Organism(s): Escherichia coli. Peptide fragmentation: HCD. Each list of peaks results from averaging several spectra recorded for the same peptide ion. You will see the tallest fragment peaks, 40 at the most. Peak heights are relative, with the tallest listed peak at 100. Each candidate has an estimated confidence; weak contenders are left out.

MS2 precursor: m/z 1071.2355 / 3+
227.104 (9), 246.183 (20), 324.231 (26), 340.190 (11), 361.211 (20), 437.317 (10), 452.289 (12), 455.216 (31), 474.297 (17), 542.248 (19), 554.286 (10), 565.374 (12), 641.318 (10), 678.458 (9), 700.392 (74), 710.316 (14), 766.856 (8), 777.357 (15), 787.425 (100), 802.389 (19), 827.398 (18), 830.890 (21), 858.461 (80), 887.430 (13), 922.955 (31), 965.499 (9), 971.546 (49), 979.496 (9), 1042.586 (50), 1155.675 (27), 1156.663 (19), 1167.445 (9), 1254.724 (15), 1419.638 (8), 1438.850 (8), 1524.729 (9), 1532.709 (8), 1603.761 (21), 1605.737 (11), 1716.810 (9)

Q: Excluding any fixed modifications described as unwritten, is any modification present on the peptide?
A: Yes. Modification(s): carbamidomethylation on the N-terminus and carbamidomethylation on C8.

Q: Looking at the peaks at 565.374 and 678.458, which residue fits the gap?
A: The peaks are 113.084 apart, matching leucine or isoleucine (L/I) with residue mass 113.084.

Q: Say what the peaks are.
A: y2 246.183, y3 361.211, y4 474.297, y6 700.392, y7 787.425, y8 858.461, y9 971.546, y10 1042.586, y11 1155.675, y12 1254.724, y14 1438.850, b4 452.289, b5 565.374, b6 678.458, b15^2 830.890, b16^2 887.430, b17^2 922.955, b18^2 979.496, internal PE 227.104, internal LPI 324.231, internal PEL 340.190, internal LPIL 437.317, internal PELD 455.216, internal PELDV 554.286, y11 13C 1156.663

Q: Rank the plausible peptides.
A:
* [Carbamidomethyl]-ALPILLDC[Carbamidomethyl]DPGHDDAIAIVLALASPELDVK 99%

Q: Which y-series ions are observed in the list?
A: y2, y3, y4, y6, y7, y8, y9, y10, y11, y12 and y14.

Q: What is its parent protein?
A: Pyrimidine-specific ribonucleoside hydrolase RihA (rihA, P41409), residues 2 to 31.

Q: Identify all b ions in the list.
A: b4, b5, b6, b15, b16, b17 and b18.